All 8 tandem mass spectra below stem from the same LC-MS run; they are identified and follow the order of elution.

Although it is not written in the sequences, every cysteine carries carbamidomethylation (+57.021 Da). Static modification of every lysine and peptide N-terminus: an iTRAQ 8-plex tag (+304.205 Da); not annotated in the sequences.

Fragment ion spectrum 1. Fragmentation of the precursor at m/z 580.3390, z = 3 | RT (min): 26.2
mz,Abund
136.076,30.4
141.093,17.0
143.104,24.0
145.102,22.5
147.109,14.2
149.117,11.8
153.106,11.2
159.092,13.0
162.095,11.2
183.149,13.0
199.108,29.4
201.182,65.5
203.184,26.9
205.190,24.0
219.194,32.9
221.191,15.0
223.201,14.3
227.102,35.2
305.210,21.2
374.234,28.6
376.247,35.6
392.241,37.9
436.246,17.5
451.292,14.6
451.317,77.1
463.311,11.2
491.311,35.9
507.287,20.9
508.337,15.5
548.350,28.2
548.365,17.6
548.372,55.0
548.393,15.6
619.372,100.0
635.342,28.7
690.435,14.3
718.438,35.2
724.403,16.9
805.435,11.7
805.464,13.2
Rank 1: MAQLGPISDAK, 98%
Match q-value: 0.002
Peak identities:
cleaved tag: 305.210
b1: 436.246
y1: 451.317
b2: 507.287
y3-H2O: 619.372
b3: 635.342
y4: 724.403
b5: 805.464

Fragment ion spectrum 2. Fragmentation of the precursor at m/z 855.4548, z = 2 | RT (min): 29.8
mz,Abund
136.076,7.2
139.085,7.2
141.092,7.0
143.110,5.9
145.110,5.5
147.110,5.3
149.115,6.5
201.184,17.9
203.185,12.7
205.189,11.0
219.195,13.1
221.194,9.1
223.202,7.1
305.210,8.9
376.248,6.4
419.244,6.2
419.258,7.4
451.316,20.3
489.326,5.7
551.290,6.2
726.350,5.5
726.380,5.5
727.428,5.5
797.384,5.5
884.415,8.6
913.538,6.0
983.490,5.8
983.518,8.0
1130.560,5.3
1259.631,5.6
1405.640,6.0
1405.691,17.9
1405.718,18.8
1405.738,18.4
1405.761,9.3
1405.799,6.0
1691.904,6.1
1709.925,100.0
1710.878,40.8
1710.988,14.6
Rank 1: NCFASVFEK, 99%
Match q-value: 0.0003
Peak identities:
cleaved tag: 305.210
b1: 419.258
y1: 451.316
a2: 551.290
b3: 726.350
y3: 727.428
b4: 797.384
b5: 884.415
y5: 913.538
b6: 983.490
b7: 1130.560

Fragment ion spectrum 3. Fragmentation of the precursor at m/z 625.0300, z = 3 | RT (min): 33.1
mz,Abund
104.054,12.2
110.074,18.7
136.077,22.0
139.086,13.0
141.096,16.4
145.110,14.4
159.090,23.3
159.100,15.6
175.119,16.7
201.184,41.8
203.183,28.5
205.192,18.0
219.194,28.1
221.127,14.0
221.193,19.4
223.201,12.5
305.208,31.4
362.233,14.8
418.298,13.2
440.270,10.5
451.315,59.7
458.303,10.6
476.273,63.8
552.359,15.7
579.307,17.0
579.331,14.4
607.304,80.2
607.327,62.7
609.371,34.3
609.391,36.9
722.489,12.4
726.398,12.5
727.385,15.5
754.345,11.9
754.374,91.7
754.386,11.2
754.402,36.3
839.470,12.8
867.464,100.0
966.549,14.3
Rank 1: GNMFLVANLGTK, 99%
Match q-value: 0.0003
Peak identities:
Imm-M: 104.054
b1: 362.233
y1: 451.315
b2: 476.273
y2: 552.359
a3: 579.331
b3: 607.327
y3: 609.391
b4: 754.386
a5: 839.470
b5: 867.464
b6: 966.549

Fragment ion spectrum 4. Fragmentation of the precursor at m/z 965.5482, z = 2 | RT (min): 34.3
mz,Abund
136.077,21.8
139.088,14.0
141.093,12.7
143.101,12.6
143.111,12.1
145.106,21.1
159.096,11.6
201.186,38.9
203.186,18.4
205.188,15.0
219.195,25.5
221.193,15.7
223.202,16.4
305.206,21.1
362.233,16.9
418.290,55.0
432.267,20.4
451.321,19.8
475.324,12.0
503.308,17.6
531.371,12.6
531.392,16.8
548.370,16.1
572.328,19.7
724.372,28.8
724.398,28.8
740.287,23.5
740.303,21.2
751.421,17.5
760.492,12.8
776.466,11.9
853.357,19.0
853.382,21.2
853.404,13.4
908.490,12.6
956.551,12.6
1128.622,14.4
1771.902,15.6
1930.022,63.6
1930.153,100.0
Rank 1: LLTQGFTNWNK, 90%
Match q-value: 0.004
Peak identities:
b1: 418.290
y1: 451.321
b2: 531.371
b4: 760.492
prec-H2O++: 956.551

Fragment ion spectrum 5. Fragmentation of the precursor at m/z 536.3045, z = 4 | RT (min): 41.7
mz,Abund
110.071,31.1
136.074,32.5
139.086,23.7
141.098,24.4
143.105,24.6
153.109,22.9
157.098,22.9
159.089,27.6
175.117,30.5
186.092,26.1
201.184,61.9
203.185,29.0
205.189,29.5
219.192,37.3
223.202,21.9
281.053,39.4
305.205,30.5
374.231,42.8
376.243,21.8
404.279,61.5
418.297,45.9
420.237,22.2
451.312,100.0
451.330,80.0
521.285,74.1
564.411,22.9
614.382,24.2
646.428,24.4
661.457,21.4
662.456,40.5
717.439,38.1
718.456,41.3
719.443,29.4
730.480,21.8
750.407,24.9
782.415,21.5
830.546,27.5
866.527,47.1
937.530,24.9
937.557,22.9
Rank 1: SELSGQWLAHVIQTIR, 90%
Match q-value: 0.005
Peak identities:
Imm-H: 110.071
Imm-W: 159.089
y1: 175.117
b2: 521.285
y7: 866.527
y8: 937.557

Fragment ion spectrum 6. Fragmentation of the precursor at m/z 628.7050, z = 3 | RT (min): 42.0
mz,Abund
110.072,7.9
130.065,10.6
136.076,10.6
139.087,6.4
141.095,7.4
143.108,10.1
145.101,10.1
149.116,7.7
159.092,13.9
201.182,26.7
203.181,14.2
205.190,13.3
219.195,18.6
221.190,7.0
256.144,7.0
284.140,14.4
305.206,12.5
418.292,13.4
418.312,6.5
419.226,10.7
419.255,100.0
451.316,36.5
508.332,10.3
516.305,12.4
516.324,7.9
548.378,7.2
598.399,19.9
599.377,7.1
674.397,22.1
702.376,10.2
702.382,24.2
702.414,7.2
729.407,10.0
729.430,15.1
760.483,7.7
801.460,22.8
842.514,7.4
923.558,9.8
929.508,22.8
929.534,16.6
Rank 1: NPWVQIIMFK, 99%
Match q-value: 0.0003
Peak identities:
Imm-W: 159.092
internal-PW-CO: 256.144
internal-PW: 284.140
b1: 419.255
y1: 451.316
b2: 516.305
a3: 674.397
b3: 702.382
y3: 729.430
b4: 801.460
y4: 842.514
b5: 929.508

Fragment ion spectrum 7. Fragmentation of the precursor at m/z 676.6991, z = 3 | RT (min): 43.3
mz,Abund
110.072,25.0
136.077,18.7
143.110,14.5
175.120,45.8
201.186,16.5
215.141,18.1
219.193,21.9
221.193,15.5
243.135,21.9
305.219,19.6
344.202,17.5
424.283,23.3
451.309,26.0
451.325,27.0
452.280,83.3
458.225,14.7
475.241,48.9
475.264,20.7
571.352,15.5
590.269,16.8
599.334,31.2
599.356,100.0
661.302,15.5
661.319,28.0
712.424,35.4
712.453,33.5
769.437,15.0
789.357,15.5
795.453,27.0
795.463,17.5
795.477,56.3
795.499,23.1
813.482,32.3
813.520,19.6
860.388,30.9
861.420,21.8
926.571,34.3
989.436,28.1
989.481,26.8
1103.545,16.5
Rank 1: FFITLLEAQADYHR, 99%
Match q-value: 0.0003
Peak identities:
Imm-H: 110.072
Imm-Y: 136.077
y1: 175.120
internal-LE: 243.135
a1: 424.283
b1: 452.280
y3: 475.241
a2: 571.352
y4: 590.269
b2: 599.356
y5: 661.302
b3: 712.424
y6: 789.357
b4-H2O: 795.477
b4: 813.482
y7: 860.388
b5: 926.571
y8: 989.436

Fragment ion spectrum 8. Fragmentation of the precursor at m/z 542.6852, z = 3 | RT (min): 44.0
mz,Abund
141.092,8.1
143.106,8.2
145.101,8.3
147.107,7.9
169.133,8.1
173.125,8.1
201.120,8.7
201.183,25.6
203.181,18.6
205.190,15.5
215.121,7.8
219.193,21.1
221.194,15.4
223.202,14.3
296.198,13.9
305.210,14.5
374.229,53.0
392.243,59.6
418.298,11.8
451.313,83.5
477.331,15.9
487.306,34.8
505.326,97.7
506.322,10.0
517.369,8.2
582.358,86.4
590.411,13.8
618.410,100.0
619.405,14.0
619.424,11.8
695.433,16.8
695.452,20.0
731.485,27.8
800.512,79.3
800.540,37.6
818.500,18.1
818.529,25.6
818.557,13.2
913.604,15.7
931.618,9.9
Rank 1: SILLSLLMK, 99%
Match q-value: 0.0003
Peak identities:
internal-LS: 201.120
cleaved tag: 305.210
b1: 392.243
y1: 451.313
a2: 477.331
b2: 505.326
y2: 582.358
a3: 590.411
b3: 618.410
y3: 695.452
b4: 731.485
b5-H2O: 800.512
b5: 818.529
b6-H2O: 913.604
b6: 931.618

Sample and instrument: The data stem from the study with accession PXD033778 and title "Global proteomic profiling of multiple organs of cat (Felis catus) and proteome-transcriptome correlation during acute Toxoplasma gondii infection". Sampled organism(s): Felis catus. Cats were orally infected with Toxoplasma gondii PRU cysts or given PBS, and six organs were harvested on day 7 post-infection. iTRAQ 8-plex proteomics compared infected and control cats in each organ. The sample: time: 7 days post-infection. Protein digestion was performed with trypsin. MS used: TripleTOF 5600.